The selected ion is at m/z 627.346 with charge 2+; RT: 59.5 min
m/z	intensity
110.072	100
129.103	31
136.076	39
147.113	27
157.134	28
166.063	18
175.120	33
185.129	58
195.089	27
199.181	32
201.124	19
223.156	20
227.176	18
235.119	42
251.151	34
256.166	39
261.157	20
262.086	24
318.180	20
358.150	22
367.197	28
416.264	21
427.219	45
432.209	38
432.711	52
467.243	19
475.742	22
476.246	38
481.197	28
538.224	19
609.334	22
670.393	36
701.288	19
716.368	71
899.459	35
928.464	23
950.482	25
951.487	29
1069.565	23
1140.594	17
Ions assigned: 147.113 = y1 +K; 261.157 = y2 +N; 670.393 = y6; 899.459 = y8 +DN; 1069.565 = y10 +AV; 1140.594 = y11 +A; 185.129 = b2 +IA; 256.166 = b3 +A; 129.103 = y1-18; 157.134 = a2
First choice: IAAVDNPVNVNK (very strong)
Modified residues: none; Monoisotopic mass: 1252.6776 Da; Bond coverage: 7 of 11; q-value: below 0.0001; Measured neutral mass: 1252.677 Da

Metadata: The peptides come from proteins digested with trypsin. These are HCD spectra.